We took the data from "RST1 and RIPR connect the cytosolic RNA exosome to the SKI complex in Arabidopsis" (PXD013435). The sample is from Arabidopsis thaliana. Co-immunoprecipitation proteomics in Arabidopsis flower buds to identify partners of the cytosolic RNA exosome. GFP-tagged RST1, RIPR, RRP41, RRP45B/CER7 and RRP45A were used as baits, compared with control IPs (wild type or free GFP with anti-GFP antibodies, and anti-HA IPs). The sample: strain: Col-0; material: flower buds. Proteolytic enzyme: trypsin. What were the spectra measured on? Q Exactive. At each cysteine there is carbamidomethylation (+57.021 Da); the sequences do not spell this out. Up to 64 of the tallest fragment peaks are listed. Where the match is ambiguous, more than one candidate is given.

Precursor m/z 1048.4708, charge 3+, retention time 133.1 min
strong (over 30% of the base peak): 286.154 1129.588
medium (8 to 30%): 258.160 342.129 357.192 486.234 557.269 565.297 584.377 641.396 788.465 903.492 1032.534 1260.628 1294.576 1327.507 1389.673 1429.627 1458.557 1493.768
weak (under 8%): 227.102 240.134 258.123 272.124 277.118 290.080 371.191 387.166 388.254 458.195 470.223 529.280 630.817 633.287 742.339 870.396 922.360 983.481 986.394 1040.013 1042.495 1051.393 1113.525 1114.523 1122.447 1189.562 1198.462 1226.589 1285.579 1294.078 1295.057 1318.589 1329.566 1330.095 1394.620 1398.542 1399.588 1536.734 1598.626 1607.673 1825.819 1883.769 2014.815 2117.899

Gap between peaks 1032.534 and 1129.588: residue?
The residue matching the gap of 97.054 is proline (P), residue mass 97.053.

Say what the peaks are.
388.254 = y4, 584.377 = y6 +PV, 641.396 = y7 +G, 788.465 = y8 +F, 903.492 = y9 +D, 1032.534 = y10 +E, 1129.588 = y11 +P, 565.297 = y11++, 1260.628 = y12 +M, 630.817 = y12++, 1389.673 = y13 +E, 1536.734 = y14 +F, 1825.819 = y16 +CE, 2117.899 = y18 +YE, 1294.078 = y22++, 1429.627 = y25++ +AEA, 286.154 = b2 +VW, 357.192 = b3 +A, 486.234 = b4 +E, 557.269 = b5 +A, 1189.562 = b10, 1318.589 = b11 +E, 1607.673 = b13 +CE, 1883.769 = b15 +FE, 2014.815 = b16 +M, 258.160 = a2, 529.280 = a5, 227.102 = PE internal, 258.123 = WA internal, 272.124 = AEA internal, 277.118 = EF internal, 290.080 = EC internal, 342.129 = PDE internal, 387.166 = WAE internal, 470.223 = PDEK internal, 633.287 = PDEKY internal, 1294.576 = y22++ iso1

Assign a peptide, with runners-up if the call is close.
- VWAEAPDEKYECEFEMPEDFGPVGAIK	almost certain

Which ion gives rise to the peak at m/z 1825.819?
Peak at m/z 1825.819, assigned y16: the last 16 residues (CEFEMPEDFGPVGAIK), charge 1+.

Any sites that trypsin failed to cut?
1 missed: after K9.

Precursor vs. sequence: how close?
That is an error of -1.1 ppm, since the calculated m/z is 1048.4719.